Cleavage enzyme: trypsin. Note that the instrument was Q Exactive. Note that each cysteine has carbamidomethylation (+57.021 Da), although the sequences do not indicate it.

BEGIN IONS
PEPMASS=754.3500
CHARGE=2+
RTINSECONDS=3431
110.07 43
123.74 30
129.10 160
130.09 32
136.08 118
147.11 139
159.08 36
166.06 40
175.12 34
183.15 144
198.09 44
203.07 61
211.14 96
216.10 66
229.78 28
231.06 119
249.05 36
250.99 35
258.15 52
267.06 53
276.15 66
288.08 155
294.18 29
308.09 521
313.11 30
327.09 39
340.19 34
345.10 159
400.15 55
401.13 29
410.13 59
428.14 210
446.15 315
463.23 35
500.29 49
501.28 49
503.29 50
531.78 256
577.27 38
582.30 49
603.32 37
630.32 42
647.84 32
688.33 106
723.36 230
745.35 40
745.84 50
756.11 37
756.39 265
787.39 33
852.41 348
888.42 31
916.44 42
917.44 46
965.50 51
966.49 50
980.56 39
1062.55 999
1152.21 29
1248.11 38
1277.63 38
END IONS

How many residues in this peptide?
14 amino acid residues.

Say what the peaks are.
| m/z | ion |
|---|---|
| 147.11 | y1 +K |
| 276.15 | y2 +E |
| 503.29 | y4 +QV |
| 723.36 | y6 +GY |
| 852.41 | y7 +E |
| 965.50 | y8 +I |
| 1062.55 | y9 +P |
| 531.78 | y9^2 |
| 582.30 | y10^2 +T |
| 1277.63 | y12 +GG |
| 231.06 | b2 +DD |
| 288.08 | b3 +G |
| 345.10 | b4 +G |
| 446.15 | b5 +T |
| 129.10 | y1-H2O |
| 130.09 | y1-NH3 |
| 258.15 | y2-H2O |
| 630.32 | y12-H2O^2 |
| 688.33 | y13-NH3^2 |
| 327.09 | b4-H2O |
| 428.14 | b5-H2O |
| 203.07 | a2 |
| 745.35 | prec-H2O^2 |
| 745.84 | prec-NH3^2 |
| 159.08 | internal GT |
| 183.15 | internal PI-CO |
| 198.09 | internal GGT-H2O |
| 211.14 | internal PI |
| 216.10 | internal GGT |
| 340.19 | internal PIE |
| 136.08 | imm Y |

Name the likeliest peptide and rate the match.
DDGGTPIEGYQVEK [99%]